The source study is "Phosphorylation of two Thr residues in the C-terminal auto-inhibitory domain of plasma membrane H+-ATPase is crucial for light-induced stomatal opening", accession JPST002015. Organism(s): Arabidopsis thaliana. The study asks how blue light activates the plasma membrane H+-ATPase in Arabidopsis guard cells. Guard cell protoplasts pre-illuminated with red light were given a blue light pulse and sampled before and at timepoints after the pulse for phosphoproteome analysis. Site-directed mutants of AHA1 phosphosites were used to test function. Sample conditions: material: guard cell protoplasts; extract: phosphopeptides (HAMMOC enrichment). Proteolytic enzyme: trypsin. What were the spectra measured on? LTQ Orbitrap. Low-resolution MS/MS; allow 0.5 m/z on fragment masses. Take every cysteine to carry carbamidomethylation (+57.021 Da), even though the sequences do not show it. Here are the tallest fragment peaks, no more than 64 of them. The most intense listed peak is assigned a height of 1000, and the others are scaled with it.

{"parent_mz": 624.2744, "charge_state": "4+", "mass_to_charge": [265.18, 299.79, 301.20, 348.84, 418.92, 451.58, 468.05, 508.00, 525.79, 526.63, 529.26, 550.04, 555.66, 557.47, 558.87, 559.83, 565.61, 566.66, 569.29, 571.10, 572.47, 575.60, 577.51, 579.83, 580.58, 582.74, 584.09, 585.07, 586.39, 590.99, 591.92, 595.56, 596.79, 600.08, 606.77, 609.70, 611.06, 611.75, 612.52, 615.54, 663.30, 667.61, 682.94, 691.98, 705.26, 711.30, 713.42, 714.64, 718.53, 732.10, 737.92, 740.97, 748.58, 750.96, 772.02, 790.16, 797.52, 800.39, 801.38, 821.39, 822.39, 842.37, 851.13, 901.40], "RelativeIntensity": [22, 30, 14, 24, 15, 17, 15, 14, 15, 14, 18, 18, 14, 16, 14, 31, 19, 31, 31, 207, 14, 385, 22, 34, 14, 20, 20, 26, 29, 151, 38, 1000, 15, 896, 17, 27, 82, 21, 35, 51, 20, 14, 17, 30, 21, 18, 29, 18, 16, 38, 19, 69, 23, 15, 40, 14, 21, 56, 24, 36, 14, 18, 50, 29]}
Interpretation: HKGS(ph)HS(ph)GTGGSVVELTSTSSHGPK (0.80); HKGS(ph)HSGTGGS(ph)VVELTSTSSHGPK (0.05)
The doubt is over which residue is modified.
Protein match: ABC transporter G family member 34 (ABCG34, Q7PC87); Observed mass: 2493.068 Da
Assigned peaks (top candidate): b5-H3PO4^2 = 265.18 | b6-H3PO4^2 = 348.84 | y19-H3PO4^3 = 590.99 | b18-H3PO4^3 = 595.56 | p-H3PO4^4 = 600.08 | b14-H3PO4^2 = 691.98 | y7 = 713.42 | b14^2 = 740.97 | b15-H3PO4^2 = 748.58 | y16^2 = 772.02 | b15^2 = 797.52 | y8 = 800.39 | y8 isotope = 801.38 | y9 = 901.40